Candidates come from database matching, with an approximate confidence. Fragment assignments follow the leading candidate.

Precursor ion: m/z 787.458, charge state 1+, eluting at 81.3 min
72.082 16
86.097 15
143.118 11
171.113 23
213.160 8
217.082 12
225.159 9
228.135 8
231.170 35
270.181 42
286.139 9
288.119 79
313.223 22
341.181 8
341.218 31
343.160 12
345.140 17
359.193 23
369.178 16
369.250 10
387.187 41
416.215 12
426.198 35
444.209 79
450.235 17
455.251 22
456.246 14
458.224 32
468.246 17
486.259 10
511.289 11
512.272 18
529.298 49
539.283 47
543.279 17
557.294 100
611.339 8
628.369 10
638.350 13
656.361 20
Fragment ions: {"231.170": "y2", "217.082": "b2", "288.119": "b3", "387.187": "b4", "444.209": "b5", "557.294": "b6", "656.361": "b7", "213.160": "y2-H2O", "369.178": "b4-H2O", "426.198": "b5-H2O", "539.283": "b6-H2O", "638.350": "b7-H2O", "359.193": "a4", "416.215": "a5", "529.298": "a6", "628.369": "a7", "143.118": "int AV-CO", "171.113": "int AV", "228.135": "int AVG", "270.181": "int VGI", "286.139": "int DAV", "341.218": "int AVGI", "343.160": "int DAVG", "369.250": "int VGIV", "72.082": "imm(V)", "86.097": "imm(L/I)"}
Proposed sequence: TDAVGIVL
P(correct): 0.99
Runners-up: -
Modified residues: none
Formula: C35H62N8O12
Theoretical neutral mass: 786.4487 Da
Bond coverage: 6 of 7
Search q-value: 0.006
Protein match: Small ribosomal subunit protein mS29 (DAP3, P51398)
Protein positions: 237-244
Organism: Homo sapiens

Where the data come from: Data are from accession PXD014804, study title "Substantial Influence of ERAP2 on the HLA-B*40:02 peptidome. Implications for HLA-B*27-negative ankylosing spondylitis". The biological source of the sample is Homo sapiens. The analysis was done without digesting the sample with a protease. Note that the data were acquired on Q Exactive with HCD fragmentation.